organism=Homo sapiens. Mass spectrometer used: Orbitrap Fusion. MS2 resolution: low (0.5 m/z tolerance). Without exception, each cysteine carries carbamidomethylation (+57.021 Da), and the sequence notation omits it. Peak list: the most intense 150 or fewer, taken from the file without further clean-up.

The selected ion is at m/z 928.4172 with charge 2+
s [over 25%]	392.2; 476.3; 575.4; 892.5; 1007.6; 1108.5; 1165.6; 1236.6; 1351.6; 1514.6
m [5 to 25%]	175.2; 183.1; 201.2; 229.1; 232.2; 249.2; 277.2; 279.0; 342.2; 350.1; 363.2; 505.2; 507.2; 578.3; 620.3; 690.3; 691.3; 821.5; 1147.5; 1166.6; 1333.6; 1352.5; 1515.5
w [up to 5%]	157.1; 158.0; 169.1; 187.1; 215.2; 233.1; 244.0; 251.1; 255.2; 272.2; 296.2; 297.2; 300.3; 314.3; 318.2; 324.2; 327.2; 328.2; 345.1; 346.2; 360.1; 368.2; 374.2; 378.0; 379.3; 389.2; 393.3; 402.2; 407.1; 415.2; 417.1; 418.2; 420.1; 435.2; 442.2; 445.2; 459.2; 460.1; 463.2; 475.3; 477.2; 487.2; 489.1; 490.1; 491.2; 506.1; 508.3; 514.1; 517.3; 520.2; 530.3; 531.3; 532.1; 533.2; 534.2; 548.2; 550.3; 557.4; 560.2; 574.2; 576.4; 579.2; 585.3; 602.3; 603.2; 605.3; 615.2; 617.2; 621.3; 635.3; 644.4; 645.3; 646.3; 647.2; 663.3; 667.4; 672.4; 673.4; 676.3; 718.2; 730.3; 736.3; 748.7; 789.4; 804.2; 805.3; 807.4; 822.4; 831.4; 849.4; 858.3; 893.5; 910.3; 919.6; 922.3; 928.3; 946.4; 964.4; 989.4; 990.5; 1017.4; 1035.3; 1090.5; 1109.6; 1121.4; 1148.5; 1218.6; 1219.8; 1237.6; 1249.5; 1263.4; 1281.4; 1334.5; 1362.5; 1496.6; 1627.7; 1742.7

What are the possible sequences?
LDLM[Oxidation]DAGTDAM[Oxidation]DVLMGR
Certainty: very high
Lower-ranked matches: none

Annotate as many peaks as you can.
| m/z | ion |
|---|---|
| 175.2 | y1 |
| 232.2 | y2 |
| 363.2 | y3 |
| 476.3 | y4 |
| 575.4 | y5 |
| 690.3 | y6 |
| 1514.6 | y14 |
| 1627.7 | y15 |
| 1742.7 | y16 |
| 229.1 | b2 |
| 342.2 | b3 |
| 489.1 | b4 |
| 215.2 | y2-17 |
| 345.1 | y3-18 |
| 346.2 | y3-17 |
| 459.2 | y4-17 |
| 673.4 | y6-17 |
| 1496.6 | y14-18 |
| 201.2 | a2 |
| 477.2 | y4 isotope |
| 490.1 | b4 isotope |
| 691.3 | y6 isotope |
| 1515.5 | y14 isotope |